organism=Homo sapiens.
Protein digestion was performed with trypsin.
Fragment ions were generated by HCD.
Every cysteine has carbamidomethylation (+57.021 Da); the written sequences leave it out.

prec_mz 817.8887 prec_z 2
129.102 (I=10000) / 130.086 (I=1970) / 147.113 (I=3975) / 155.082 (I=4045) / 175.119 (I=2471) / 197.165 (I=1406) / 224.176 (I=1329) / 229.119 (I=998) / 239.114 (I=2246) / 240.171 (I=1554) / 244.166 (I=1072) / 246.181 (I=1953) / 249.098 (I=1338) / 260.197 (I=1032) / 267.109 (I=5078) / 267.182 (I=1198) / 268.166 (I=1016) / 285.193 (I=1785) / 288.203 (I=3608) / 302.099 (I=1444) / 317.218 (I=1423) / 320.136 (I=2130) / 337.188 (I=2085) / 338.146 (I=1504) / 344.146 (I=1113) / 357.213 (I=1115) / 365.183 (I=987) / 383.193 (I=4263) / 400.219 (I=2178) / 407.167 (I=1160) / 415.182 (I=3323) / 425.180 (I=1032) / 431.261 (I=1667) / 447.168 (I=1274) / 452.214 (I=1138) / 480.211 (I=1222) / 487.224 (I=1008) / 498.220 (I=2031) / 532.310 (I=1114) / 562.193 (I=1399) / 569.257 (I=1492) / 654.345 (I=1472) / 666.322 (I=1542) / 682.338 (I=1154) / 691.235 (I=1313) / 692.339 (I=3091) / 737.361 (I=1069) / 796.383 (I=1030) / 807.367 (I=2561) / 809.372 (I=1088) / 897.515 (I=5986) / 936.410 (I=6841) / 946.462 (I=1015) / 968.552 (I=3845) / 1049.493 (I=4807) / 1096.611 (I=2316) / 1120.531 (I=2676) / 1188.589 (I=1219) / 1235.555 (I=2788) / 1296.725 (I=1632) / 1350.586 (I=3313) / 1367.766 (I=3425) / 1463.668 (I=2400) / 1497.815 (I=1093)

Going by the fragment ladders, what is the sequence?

The uncharged mass of the precursor at m/z 817.8887 (2+) is 1633.763 Da.

y ions: C-terminus first, starting mass water plus a proton (19.018):
y1 147.113: +128.095 = K
y2 246.181: +99.068 = V
y3 317.218: +71.037 = A
y4 431.261: +114.043 = N
y5 532.310: +101.049 = T
y6 692.339: +160.029 = C(+57.02)
y7 807.367: +115.028 = D
y8 936.410: +129.043 = E
y9 1049.493: +113.083 = L/I
y10 1120.531: +71.038 = A
y11 1235.555: +115.024 = D
y12 1350.586: +115.031 = D
y13 1463.668: +113.082 = L/I
Difference between MH+ and the last y ion: 171.10 = K with the terminal +43.01

b ladder, starting at 1.007 for a proton, read from the N-terminus:
b2 285.193: +284.186 = a gap that could be K + R
b3 400.219: +115.026 = D

It matches (carb)-KLDDAIEDCTNAVK, which is 1633.762 Da by calculation. Telling L from I takes more than these masses.

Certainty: 99%
Identified fragments: y1-H2O 129.102; y1-NH3 130.086; y1 147.113; LD internal 229.119; y2 246.181; b2-H2O 267.182; b2-NH3 268.166; b2 285.193; DDA internal 302.099; y3 317.218; LDD internal 344.146; b3-NH3 383.193; b3 400.219; LDDA internal 415.182; y4 431.261; CTNA internal 447.168; b4-NH3 498.220; y5 532.310; b5-NH3 569.257; b6-NH3 682.338; y6 692.339; y7 807.367; prec-NH3²⁺ 809.372; y8 936.410; y9 1049.493; y10 1120.531; y11 1235.555; y12 1350.586; y13 1463.668